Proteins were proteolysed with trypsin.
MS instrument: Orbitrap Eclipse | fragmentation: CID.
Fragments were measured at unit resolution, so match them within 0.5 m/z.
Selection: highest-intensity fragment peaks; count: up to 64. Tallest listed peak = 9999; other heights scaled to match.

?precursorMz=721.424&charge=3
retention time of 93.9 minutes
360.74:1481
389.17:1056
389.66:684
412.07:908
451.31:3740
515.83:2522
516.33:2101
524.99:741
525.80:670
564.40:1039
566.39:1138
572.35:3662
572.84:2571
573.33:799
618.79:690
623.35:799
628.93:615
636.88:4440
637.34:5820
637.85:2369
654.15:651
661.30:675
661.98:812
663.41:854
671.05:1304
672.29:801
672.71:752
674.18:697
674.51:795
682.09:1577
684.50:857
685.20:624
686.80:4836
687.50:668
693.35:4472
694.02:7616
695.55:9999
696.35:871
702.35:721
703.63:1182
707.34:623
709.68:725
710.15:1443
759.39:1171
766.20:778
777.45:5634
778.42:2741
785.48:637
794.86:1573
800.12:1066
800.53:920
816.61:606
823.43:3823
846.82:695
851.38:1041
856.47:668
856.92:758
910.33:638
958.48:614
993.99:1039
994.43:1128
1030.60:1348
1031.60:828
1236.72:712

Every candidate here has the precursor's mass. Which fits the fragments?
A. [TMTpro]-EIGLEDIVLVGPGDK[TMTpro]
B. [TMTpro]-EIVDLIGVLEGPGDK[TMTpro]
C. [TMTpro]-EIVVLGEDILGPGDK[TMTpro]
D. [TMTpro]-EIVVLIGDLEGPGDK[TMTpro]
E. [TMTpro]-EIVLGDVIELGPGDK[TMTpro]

Option E.

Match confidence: 0.99
Matched peaks: [(360.74, "y4++"), (389.17, "y5++"), (451.31, "y1"), (515.83, "b7++"), (566.39, "y2"), (572.35, "b8++"), (623.35, "y3"), (637.34, "b9++"), (684.50, "b10-H2O++"), (693.35, "b10++"), (777.45, "y5"), (778.42, "y5 isotope"), (816.61, "b5"), (1030.60, "b7"), (1031.60, "b7 isotope")]